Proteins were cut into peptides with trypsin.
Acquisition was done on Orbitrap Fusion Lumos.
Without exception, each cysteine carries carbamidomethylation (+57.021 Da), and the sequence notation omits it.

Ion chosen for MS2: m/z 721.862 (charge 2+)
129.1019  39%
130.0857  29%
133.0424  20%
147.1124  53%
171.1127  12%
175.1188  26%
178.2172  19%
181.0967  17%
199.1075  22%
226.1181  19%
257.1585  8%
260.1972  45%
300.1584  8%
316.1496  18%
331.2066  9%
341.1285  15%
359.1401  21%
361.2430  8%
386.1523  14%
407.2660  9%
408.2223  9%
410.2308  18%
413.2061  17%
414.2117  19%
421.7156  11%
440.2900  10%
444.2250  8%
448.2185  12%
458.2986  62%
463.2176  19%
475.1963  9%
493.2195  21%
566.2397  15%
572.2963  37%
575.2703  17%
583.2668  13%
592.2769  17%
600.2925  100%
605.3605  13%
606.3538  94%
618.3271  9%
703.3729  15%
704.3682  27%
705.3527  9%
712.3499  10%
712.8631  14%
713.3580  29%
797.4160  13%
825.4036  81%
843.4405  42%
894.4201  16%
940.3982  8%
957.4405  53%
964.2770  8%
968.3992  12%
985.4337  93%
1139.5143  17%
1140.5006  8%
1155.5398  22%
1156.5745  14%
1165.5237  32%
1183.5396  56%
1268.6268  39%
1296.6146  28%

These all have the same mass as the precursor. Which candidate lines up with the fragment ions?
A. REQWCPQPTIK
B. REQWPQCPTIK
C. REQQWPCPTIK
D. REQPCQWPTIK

B

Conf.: 99%
Fragment annotation: 147.1124 = y1; 260.1972 = y2; 361.2430 = y3; 458.2986 = y4; 618.3271 = y5; 843.4405 = y7; 414.2117 = b3; 600.2925 = b4; 825.4036 = b6; 413.2061 = b6++; 985.4337 = b7; 493.2195 = b7++; 1183.5396 = b9; 592.2769 = b9++; 1296.6146 = b10; 129.1019 = y1-H2O; 130.0857 = y1-NH3; 440.2900 = y4-H2O; 1268.6268 = y10-H2O; 583.2668 = b4-NH3; 968.3992 = b7-NH3; 1165.5237 = b9-H2O; 572.2963 = a4; 957.4405 = a7; 1155.5398 = a9; 712.8631 = parent-H2O++; 713.3580 = parent-NH3++; 171.1127 = int PT-CO; 181.0967 = int PT-H2O; 199.1075 = int PT; 226.1181 = int PQ; 341.1285 = int CPT-H2O; 359.1401 = int CPT; 386.1523 = int PQC; 133.0424 = immonium C(cam)